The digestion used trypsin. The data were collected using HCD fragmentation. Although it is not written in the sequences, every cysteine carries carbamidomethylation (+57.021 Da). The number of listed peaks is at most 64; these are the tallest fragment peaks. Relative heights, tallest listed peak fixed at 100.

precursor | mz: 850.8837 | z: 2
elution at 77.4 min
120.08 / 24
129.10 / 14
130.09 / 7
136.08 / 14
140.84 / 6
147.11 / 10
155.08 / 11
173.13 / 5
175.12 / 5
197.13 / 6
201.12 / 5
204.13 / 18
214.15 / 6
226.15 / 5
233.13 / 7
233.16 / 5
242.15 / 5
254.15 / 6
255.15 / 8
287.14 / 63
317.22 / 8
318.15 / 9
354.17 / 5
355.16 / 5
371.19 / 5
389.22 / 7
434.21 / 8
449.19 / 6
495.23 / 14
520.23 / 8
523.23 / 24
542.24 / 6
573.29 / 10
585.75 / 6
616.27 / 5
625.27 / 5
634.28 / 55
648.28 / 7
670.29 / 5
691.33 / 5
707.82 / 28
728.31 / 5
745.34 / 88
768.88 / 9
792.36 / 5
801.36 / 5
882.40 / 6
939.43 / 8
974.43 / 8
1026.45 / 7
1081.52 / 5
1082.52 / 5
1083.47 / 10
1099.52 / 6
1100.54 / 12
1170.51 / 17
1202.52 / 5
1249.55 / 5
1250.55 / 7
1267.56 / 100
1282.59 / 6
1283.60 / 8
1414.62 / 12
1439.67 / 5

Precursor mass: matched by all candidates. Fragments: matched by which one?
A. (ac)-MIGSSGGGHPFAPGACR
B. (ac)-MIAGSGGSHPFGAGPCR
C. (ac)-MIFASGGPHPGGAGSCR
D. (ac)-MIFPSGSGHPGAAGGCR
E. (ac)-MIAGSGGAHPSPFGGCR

Choose D, (ac)-MIFPSGSGHPGAAGGCR.

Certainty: 0.99
Identified fragments: 175.12 is y1, 449.19 is y4, 520.23 is y5, 648.28 is y7, 745.34 is y8, 882.40 is y9, 939.43 is y10, 1026.45 is y11, 1083.47 is y12, 542.24 is y12++, 1170.51 is y13, 585.75 is y13++, 1267.56 is y14, 634.28 is y14++, 1414.62 is y15, 707.82 is y15++, 287.14 is b2, 434.21 is b3, 728.31 is y8-NH3, 1249.55 is y14-H2O, 1250.55 is y14-NH3, 625.27 is y14-H2O++, 801.36 is b8-H2O, 155.08 is int. PG, 523.23 is int. PSGSGH, 120.08 is Imm-F